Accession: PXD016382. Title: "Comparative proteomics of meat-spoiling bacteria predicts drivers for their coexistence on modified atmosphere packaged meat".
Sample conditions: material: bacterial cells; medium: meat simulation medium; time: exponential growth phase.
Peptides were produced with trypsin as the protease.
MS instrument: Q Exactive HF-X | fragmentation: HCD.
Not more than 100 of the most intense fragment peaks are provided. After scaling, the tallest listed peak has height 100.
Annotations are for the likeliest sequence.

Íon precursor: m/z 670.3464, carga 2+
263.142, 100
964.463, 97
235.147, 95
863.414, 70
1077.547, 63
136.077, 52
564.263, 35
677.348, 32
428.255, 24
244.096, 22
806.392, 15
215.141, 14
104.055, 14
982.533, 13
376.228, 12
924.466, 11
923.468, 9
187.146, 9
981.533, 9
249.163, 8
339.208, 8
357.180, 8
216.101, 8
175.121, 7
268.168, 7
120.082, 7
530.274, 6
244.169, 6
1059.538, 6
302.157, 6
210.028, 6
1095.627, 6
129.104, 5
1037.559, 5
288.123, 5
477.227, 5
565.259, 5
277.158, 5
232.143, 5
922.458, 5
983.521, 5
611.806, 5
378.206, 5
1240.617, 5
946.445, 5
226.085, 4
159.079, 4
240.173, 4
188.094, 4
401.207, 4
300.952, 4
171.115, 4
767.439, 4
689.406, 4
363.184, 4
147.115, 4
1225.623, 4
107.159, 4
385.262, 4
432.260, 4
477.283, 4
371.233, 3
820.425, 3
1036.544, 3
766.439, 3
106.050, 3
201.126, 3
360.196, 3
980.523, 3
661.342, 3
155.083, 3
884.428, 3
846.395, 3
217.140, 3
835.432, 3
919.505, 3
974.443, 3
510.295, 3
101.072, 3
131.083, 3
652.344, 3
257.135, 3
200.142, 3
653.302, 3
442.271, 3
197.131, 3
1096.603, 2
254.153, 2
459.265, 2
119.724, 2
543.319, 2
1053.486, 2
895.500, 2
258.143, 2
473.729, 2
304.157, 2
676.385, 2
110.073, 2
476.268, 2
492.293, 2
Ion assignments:
104.055: imm M
131.083: TG-28 internal
136.077: imm Y
159.079: TG internal
175.121: y1
187.146: LT-28 internal
197.131: LT-18 internal
201.126: IS internal
215.141: LT internal
232.143: y2
235.147: a2
249.163: YL-28 internal
263.142: b2
277.158: YL internal
288.123: TGE internal
360.196: YLT-18 internal
363.184: y3
376.228: b3
378.206: YLT internal
401.207: LTGE internal
459.265: b4-18
473.729: y9-18^2+
477.227: y4
530.274: y10-18^2+
564.263: y5
611.806: y11-18^2+
661.342: prec-18^2+
677.348: y6
806.392: y7
846.395: y8-17
863.414: y8
946.445: y9-18
964.463: y9
1059.538: y10-18
1077.547: y10
1240.617: y11
Peptide: VYLTGEISNMGR (99%)
Formula: C57H94N16O19S
Precursor mass error: +13.5 ppm
Matched intensity: 70%
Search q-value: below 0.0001
Probably co-isolated: LGMLSYETPTPK [z=2] - y1 147.115, b2 171.115, y2 244.169, b3 302.157, y4 442.271, y5 543.319, y7 835.432, y8 922.458